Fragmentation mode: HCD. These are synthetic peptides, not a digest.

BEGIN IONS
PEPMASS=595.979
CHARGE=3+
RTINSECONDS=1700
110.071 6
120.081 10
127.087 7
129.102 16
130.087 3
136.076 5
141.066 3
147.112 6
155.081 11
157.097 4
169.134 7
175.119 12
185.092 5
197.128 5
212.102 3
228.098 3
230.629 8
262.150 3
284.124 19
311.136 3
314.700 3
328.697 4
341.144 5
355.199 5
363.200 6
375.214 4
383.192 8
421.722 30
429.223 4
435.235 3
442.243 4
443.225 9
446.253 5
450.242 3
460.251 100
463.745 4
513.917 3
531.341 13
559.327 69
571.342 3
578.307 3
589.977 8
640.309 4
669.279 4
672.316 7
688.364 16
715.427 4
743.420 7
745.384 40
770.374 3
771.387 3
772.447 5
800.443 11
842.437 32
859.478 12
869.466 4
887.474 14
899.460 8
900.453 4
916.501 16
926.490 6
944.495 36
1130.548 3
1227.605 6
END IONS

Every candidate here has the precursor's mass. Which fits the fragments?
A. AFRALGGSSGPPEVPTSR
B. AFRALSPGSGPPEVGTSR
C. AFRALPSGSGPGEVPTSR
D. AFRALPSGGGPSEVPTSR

Best fit: C

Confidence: 99%
Fragment assignments: 460.251 is y4, 745.384 is y7, 944.495 is b10, 842.437 is y8, 421.722 is y8^2+, 284.124 is internal PGE, 916.501 is a10, 688.364 is y6, 887.474 is b9, 175.119 is y1, 859.478 is a9, 800.443 is b8, 155.081 is internal GP, 120.081 is imm F, 443.225 is y4-17, 899.460 is y9, 230.629 is y4^2+, 383.192 is internal PGEV, 589.977 is p-18^3+, 743.420 is b7, 169.134 is internal VP-28, 127.087 is internal GP-28, 363.200 is y3, 1227.605 is b13, 926.490 is b10-18, 341.144 is internal GPGE, 185.092 is internal PS, 355.199 is internal LPSG, 446.253 is b4, 197.128 is internal VP, 772.447 is a8, 463.745 is b10-18^2+, 375.214 is b3, 328.697 is b6^2+, 442.243 is y4-18, 157.097 is internal PS-28, 429.223 is b4-17, 715.427 is a7, 869.466 is b9-18, 435.235 is b9-18^2+, 262.150 is y2, 212.102 is internal GPG, 1130.548 is y12